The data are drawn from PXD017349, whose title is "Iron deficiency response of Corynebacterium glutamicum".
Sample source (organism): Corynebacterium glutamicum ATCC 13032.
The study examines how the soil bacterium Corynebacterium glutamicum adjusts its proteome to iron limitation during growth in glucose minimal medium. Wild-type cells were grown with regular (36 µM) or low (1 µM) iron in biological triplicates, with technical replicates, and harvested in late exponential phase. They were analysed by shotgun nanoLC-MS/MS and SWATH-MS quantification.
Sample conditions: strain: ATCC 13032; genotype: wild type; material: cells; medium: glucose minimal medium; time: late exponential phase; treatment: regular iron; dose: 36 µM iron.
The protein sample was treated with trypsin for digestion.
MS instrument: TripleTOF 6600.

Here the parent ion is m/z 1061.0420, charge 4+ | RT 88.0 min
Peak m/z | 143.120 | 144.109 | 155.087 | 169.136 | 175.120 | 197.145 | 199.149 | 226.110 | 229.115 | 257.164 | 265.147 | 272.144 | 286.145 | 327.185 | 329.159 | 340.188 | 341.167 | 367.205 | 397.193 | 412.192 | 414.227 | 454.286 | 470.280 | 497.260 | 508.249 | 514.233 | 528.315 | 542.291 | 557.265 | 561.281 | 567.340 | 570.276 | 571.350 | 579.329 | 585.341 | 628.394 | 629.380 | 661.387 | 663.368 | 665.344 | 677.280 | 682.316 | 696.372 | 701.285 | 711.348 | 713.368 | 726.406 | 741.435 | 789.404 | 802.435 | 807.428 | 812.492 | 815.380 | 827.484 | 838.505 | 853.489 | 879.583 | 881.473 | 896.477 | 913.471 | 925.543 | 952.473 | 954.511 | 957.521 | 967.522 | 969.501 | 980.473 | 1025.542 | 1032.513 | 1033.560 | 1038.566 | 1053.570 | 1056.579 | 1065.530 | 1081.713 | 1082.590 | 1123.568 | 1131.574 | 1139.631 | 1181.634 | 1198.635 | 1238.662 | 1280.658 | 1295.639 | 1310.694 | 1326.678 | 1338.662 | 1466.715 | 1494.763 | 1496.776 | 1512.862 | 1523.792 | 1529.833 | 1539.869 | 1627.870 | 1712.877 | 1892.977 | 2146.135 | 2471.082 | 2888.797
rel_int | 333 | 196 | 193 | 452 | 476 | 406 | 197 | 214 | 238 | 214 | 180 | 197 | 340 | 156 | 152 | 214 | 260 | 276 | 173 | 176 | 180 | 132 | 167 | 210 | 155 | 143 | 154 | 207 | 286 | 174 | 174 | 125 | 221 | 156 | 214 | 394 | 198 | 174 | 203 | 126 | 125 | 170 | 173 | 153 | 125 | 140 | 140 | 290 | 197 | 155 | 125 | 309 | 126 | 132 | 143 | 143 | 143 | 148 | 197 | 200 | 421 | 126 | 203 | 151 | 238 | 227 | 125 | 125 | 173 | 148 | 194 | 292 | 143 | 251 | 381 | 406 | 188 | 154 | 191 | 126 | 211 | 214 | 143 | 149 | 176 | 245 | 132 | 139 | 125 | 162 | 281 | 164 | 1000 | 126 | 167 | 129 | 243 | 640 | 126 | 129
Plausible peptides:
1) GLDGVDILNRLNNEVETQDGPVTFDGEFDRIALGTPVVR | 0.90
PTMs: none | Molecular formula: C184H294N52O63 | Calculated monoisotopic mass: 4240.1400 Da | Mass error: -0.3 ppm | Share of listed intensity explained: 24% | Protein match: Putative glucose-6-phosphate 1-epimerase (Cgl2328, Q8NN78) | Taxon: Corynebacterium glutamicum | Order not shown by the fragments: G1-D3, G4-D6, I7-R10, L11-E14, V15-D19, G20-V22, F24-D25, G26-I31, A32-G34, T35-V38
Assignments: 143.120 -> a2; 175.120 -> y1; 257.164 -> y2-NH3; 286.145 -> b3; 454.286 -> y9-H2O²⁺; 557.265 -> b6; 571.350 -> y5; 812.492 -> y8; 896.477 -> y16²⁺; 1053.570 -> b10; 1523.792 -> b14; 1529.833 -> y14; 1627.870 -> y15-NH3; 1892.977 -> y17; 2146.135 -> y20